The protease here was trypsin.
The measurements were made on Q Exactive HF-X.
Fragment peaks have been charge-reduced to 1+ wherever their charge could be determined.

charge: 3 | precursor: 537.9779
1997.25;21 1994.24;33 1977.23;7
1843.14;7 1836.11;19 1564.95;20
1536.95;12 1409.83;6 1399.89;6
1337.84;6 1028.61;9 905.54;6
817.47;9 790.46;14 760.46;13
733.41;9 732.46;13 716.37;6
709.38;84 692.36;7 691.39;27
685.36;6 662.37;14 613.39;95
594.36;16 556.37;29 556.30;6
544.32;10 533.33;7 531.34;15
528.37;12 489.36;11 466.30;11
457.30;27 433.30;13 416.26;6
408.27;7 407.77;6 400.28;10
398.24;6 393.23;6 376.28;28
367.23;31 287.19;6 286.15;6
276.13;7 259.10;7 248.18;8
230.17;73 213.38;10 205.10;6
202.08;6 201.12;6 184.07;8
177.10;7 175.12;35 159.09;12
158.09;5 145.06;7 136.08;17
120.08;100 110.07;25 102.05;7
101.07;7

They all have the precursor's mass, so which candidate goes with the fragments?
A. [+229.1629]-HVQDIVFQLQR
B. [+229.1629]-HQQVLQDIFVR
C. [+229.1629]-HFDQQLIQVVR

Answer: A

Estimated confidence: 99%
Interpreted peaks: immonium Q at 101.07, immonium H at 110.07, immonium F at 120.08, y1-17 at 158.09, y1 at 175.12, whole tag at 230.17, y2-17 at 286.15, b1 at 367.23, y3 at 416.26, b2 at 466.30, y4 at 544.32, b3 at 594.36, y5 at 691.39, b4-17 at 692.36, b4 at 709.38, y6 at 790.46